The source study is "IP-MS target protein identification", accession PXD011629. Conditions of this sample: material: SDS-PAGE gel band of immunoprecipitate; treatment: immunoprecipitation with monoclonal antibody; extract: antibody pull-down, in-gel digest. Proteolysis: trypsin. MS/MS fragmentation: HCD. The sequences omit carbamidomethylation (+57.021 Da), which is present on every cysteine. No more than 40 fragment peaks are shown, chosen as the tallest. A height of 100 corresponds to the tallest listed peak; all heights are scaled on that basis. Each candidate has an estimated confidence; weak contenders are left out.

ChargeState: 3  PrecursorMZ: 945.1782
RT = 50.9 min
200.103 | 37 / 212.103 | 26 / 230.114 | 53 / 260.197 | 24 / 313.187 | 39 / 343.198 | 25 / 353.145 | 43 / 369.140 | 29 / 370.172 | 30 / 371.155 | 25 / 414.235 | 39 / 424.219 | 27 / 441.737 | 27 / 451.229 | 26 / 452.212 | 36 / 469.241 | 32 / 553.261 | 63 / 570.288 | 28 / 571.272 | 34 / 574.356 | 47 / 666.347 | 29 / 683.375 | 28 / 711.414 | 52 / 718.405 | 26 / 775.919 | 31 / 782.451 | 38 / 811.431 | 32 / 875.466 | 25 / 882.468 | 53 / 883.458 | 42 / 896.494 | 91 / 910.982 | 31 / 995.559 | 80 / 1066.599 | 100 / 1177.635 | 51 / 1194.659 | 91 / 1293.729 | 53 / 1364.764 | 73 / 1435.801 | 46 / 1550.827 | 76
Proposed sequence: QTASVTLQAIAAQN[Deamidated]AAVQAVNAHSNILK (99%)
Modified residues: deamidation on N14
Molecular formula: C121H205N37O41
Monoisotopic mass: 2832.5094 Da
Precursor mass error: +1.2 ppm
Share of listed intensity explained: 84%
Bond coverage: 15 of 27
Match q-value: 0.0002
From protein: MICOS complex subunit MIC60 (IMMT, Q16891)
Observed mass: 2832.513 Da
Stretches of unproven order: Q1-T2, A3-I10, A12-Q13, S24-I26, L27-K28
Peaks accounted for:
- 1066.599: y10
- 1194.659: y11
- 896.494: y8
- 995.559: y9
- 1550.827: y15
- 1364.764: y13
- 882.468: b9-H2O
- 1293.729: y12
- 230.114: b2
- 711.414: y6
- 1177.635: y11-NH3
- 574.356: y5
- 1435.801: y14
- 883.458: b9-NH3
- 414.235: TLQA internal
- 313.187: LQA internal
- 782.451: y7
- 200.103: QA internal
- 571.272: b6-NH3
- 469.241: b5-H2O
- 811.431: b8-H2O
- 775.919: y15²⁺
- 910.982: y18²⁺
- 370.172: b4-H2O
- 683.375: b7-H2O
- 570.288: b6-H2O
- 212.103: b2-H2O
- 718.405: y14²⁺
- 371.155: b4-NH3
- 875.466: y17²⁺
- 343.198: TLQ internal
- 260.197: y2